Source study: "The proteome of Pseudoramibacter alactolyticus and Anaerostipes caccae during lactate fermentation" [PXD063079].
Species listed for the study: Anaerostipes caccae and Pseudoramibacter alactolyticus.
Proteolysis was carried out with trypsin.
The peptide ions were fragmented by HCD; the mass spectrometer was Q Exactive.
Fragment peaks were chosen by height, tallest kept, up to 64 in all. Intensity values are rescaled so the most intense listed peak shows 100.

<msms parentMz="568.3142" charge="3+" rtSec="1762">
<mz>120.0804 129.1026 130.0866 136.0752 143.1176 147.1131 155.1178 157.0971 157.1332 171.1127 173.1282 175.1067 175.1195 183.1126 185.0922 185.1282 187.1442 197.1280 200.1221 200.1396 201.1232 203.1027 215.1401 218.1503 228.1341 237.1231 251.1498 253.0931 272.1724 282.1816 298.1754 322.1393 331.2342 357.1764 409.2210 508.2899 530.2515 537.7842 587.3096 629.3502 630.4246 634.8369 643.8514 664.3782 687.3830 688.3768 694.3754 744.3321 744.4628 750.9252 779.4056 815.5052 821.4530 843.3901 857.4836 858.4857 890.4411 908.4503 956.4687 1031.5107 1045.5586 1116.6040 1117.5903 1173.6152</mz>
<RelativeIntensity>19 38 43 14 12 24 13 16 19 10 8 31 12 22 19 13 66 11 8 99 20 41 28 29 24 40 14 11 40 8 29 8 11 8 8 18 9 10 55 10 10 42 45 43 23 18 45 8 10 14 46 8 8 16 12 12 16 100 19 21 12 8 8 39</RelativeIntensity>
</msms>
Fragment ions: 147.11 = y1; 218.15 = y2; 331.23 = y3; 744.46 = y7; 815.51 = y8; 1045.56 = y10; 1173.62 = y12; 587.31 = y12(2+); 643.85 = y13(2+); 694.38 = y14(2+); 750.93 = y15(2+); 203.10 = b2; 129.10 = y1-18; 130.09 = y1-17; 200.14 = y2-18; 201.12 = y2-17; 185.09 = b2-18; 298.18 = b3-18; 175.11 = a2; 357.18 = int(IGAD)
Interpretation: TTITIGADDAKDAVIAK [99%]
Calculated mass: 1701.9149 Da; Precursor error: +3.5 ppm; From protein: Leucine--tRNA ligase (leuS, B0MC69); Protein's organism: Anaerostipes caccae; Neutral mass: 1701.921 Da; Residues whose order the peaks leave open: G6-A7, K11-V14